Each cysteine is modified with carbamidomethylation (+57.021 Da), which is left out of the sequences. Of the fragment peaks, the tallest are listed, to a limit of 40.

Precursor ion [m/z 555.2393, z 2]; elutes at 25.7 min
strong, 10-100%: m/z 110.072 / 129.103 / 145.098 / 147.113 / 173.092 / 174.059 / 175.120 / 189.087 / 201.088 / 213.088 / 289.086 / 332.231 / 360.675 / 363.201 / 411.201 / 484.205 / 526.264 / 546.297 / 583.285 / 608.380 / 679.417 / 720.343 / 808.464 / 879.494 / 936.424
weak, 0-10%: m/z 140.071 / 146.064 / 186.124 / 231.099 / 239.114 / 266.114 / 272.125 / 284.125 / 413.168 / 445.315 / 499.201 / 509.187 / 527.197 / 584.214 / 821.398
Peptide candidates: {"[+42.0106]-MDTHGYSTR": "99%"}
Calculated monoisotopic mass: 1108.4608 Da
Explained intensity: 56%
Cleavages seen: 7 of 8
From protein: Receptor-type tyrosine-protein phosphatase U (PTPRU, Q92729)
Residues: 827-835
Assignments: 110.072: immonium H, 146.064: a1, 174.059: b1, 175.120: y1, 189.087: ST internal, 239.114: TH internal, 289.086: b2, 360.675: y6++, 363.201: y3, 411.201: y7++, 499.201: a4, 509.187: b4-H2O, 526.264: y4, 527.197: b4, 583.285: y5, 584.214: b5, 720.343: y6, 821.398: y7, 936.424: y8

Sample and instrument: Sample species: Homo sapiens. Fragmentation type: HCD.